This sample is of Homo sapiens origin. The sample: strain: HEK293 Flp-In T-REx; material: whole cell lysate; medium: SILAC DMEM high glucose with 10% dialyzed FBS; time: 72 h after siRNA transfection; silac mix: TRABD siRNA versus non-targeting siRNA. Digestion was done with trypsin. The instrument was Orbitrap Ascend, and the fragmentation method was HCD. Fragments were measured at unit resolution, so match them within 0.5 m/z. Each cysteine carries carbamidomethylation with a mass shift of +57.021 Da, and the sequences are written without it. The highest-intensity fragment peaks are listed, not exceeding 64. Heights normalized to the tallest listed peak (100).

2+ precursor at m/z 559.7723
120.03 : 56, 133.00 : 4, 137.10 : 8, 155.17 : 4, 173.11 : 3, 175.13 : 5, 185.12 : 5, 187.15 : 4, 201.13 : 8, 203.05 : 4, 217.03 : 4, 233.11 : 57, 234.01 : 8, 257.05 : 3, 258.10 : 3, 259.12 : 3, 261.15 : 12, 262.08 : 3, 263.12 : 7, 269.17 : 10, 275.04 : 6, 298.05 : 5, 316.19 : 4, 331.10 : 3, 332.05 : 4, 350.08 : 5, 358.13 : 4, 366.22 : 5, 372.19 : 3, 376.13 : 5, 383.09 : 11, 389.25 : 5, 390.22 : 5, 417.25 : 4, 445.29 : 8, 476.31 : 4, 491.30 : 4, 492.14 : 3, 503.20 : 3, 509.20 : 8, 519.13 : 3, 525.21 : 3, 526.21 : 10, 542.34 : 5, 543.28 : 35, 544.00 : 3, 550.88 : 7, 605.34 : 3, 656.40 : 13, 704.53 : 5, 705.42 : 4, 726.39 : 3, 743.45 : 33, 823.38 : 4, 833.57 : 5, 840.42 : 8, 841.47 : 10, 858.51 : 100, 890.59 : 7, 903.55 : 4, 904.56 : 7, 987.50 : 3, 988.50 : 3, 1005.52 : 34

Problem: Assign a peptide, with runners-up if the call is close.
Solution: LFDSICNNK[+8.0142] (firm)

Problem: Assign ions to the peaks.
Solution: 858.51 y7, 233.11 a2, 120.03 imm. F, 543.28 y4, 1005.52 y8, 743.45 y6, 656.40 y5, 261.15 b2, 383.09 y3, 269.17 y2, 841.47 y7-NH3, 526.21 y4-NH3, 840.42 y7-H2O, 137.10 y1-H2O, 445.29 b4-H2O, 376.13 b3, 366.22 y3-NH3, 155.17 y1, 358.13 b3-H2O, 372.19 y6²⁺, 988.50 y8-NH3, 726.39 y6-NH3, 987.50 y8-H2O

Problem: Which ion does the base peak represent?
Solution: That peak, m/z 858.51, is y7: the last 7 residues (DSICNNK), charge 1+.